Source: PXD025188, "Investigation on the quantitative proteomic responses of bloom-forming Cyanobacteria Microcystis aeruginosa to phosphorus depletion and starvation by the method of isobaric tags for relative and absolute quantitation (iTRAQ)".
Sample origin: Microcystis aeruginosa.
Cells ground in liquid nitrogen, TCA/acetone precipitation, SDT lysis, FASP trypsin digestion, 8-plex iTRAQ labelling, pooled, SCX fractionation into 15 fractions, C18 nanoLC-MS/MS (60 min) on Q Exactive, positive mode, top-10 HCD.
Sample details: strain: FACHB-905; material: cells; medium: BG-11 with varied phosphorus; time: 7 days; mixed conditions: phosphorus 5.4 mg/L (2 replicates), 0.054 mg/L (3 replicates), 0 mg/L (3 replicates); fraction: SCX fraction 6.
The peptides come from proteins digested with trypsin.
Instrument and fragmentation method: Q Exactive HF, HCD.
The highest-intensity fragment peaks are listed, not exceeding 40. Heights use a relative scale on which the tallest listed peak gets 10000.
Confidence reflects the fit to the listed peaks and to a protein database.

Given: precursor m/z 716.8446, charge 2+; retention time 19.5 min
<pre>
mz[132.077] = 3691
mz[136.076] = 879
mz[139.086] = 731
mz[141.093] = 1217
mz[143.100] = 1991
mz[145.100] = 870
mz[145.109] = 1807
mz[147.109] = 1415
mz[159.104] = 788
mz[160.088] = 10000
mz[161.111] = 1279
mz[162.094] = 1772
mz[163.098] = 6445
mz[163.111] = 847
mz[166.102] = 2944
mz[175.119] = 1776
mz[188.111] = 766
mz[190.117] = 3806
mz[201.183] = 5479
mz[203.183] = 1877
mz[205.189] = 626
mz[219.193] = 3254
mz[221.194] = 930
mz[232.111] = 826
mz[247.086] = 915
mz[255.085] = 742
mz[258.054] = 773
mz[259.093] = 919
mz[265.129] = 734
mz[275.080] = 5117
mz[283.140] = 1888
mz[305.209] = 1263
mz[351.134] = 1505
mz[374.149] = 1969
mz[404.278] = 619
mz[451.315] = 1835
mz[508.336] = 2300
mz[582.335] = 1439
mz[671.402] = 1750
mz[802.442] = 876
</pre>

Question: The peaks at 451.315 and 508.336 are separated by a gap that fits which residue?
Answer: The interval measures 57.021 and matches glycine (G), residue mass 57.021.

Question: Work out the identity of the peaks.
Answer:
y(1)+ +K(itraq8): 451.315
y(2)+ +G: 508.336
y(3)+ +Y: 671.402
y(4)+ +M: 802.442
b(2)+ +NC(cam): 275.080
b(3)+ +V: 374.149
b(2)-NH3+: 258.054
a(2)+: 247.086
imm(Y): 136.076
tag ion: 305.209

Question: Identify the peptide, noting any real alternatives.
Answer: NC(cam)VEQMYGK(itraq8) (prob. 0.99)

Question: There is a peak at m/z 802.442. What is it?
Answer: The ion at m/z 802.442 is y(4)+, corresponding to the last 4 residues (MYGK), charge 1+.

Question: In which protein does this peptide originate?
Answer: DNA topoisomerase 1 (topA, B0JHS3), residues 338 to 346.

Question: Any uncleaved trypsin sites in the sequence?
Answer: Zero.

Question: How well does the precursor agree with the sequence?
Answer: The error is -3.3 ppm, given a calculated m/z of 716.8469.